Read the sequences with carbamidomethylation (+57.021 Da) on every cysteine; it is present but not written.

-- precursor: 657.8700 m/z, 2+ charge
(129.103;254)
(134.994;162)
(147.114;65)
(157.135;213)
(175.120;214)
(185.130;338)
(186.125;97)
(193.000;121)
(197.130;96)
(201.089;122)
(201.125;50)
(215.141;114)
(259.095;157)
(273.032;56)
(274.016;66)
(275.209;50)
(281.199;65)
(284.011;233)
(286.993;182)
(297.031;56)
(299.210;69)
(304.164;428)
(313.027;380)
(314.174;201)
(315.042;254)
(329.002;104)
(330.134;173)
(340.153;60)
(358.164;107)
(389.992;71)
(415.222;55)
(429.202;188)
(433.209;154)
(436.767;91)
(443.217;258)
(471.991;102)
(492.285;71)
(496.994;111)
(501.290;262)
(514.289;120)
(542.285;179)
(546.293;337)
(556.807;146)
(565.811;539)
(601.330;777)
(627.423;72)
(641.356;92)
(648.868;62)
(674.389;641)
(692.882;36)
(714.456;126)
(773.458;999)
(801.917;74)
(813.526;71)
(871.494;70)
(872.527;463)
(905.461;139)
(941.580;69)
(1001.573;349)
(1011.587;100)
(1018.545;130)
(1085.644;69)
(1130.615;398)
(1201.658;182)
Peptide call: IAEEVVKIEER
Confidence: almost certain
Could also be: nothing close
Modified residues: none
Molecular formula: C57H99N15O20
Calculated mass: 1313.7191 Da
Matched intensity: 70%
Cleavages seen: 10 of 10
Taxon: Homo sapiens
Stretches of unproven order: none
Identified fragments: a(2) 157.135, y(1) 175.120, b(2) 185.130, AE internal 201.089, EE internal 259.095, y(2) 304.164, b(3) 314.174, AEE internal 330.134, EEV-H2O internal 340.153, EEV internal 358.164, a(4) 415.222, AEEV internal 429.202, y(3) 433.209, y(7)^2 436.767, b(4) 443.217, y(8)-H2O^2 492.285, y(8)^2 501.290, a(5) 514.289, b(5) 542.285, y(4) 546.293, y(9)-H2O^2 556.807, y(9)^2 565.811, y(10)^2 601.330, b(6) 641.356, prec-H2O^2 648.868, y(5) 674.389, y(6) 773.458, y(7) 872.527, y(8) 1001.573, b(9) 1011.587, y(9) 1130.615, y(10) 1201.658

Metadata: Taxonomy: Homo sapiens. Protein digestion was performed with trypsin. Fragmentation technique: HCD.